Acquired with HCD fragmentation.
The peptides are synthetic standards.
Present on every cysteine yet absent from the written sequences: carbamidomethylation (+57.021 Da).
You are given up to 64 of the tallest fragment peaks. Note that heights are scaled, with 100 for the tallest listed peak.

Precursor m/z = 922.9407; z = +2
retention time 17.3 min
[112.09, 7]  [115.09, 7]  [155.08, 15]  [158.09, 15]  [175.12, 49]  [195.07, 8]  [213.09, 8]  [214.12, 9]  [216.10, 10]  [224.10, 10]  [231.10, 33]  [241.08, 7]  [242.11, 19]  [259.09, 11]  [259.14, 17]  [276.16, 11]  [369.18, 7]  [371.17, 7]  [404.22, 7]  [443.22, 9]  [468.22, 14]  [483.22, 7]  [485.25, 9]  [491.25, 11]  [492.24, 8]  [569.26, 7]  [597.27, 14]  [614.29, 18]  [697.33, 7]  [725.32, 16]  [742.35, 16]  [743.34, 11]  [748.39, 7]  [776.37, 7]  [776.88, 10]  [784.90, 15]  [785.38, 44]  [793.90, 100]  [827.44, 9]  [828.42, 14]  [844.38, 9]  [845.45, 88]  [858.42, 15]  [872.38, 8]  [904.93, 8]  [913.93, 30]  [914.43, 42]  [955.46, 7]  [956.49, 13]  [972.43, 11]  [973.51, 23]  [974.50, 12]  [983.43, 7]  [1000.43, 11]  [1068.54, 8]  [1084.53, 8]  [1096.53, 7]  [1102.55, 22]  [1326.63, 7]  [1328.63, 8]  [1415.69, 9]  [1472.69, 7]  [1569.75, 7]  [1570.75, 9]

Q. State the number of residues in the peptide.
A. 17 amino acid residues.

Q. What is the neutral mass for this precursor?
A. Using (m/z − 1.00728) × 2, the mass is 1843.867 Da.

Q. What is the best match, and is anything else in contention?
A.
- EEPGSSREQPGSLSQTR - 99%

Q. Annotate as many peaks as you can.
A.
| m/z | ion |
|---|---|
| 793.90 | y15²⁺ |
| 845.45 | y8 |
| 175.12 | y1 |
| 785.38 | y15-NH3²⁺ |
| 914.43 | prec-NH3²⁺ |
| 231.10 | a2 |
| 913.93 | prec-H2O²⁺ |
| 973.51 | y9 |
| 1102.55 | y10 |
| 242.11 | int. PGS |
| 614.29 | int. PGSSRE |
| 259.14 | y2-NH3 |
| 725.32 | b7-H2O |
| 858.42 | y16²⁺ |
| 155.08 | int. PG |
| 158.09 | y1-NH3 |
| 784.90 | y15-H2O²⁺ |
| 828.42 | y8-NH3 |
| 956.49 | y9-NH3 |
| 259.09 | b2 |
| 743.34 | b7 |
| 276.16 | y2 |
| 1000.43 | b9 |
| 972.43 | a9 |
| 491.25 | y4 |
| 224.10 | int. PGS-H2O |
| 216.10 | int. SQ |
| 844.38 | a8 |
| 827.44 | y8-H2O |
| 1570.75 | y15-NH3 iso1 |
| 1415.69 | y13-NH3 |
| 485.25 | int. PGSSR |
| 1084.53 | y10-H2O |
| 872.38 | b8 |
| 748.39 | y7 |
| 1569.75 | y15-NH3 |
| 112.09 | immonium R-NH3 |
| 241.08 | b2-H2O |
| 1472.69 | y14-NH3 |
| 404.22 | y3 |

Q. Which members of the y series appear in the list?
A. y1, y2, y3, y4, y7, y8, y9, y10, y15 and y16.